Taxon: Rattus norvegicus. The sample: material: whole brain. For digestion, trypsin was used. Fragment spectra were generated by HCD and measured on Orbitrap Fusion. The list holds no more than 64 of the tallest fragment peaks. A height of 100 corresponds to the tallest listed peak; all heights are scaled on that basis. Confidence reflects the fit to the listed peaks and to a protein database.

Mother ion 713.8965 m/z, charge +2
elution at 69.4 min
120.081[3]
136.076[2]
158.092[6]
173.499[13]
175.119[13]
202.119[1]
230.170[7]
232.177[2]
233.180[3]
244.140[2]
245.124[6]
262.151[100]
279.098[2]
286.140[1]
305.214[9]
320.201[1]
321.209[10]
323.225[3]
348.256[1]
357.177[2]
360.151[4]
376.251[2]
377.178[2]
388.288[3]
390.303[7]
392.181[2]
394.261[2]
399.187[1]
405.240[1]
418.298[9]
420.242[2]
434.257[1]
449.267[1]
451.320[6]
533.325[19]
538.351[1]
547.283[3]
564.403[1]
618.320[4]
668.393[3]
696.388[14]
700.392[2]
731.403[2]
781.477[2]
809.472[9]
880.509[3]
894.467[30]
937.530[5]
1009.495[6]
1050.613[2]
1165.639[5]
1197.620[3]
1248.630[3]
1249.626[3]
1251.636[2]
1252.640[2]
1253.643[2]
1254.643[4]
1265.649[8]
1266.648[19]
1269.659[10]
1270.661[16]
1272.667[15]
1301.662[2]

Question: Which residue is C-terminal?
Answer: Arginine, written R.

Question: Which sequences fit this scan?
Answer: [TMTpro]-IDYIAGLDSR, 99%

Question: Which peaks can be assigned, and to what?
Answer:
ion	m/z
imm(Y)	136.076
y1-NH3	158.092
y1	175.119
y2-H2O	244.140
y2-NH3	245.124
y2	262.151
int. DY	279.098
int. GLD	286.140
intact tag	305.214
int. AGLD	357.177
y3-NH3	360.151
y3	377.178
a1	390.303
int. DYI	392.181
b1	418.298
b2	533.325
y5	547.283
y6	618.320
a3	668.393
b3	696.388
y7	731.403
a4	781.477
b4	809.472
b5	880.509
y8	894.467
b6	937.530
y9	1009.495
b7	1050.613
b8	1165.639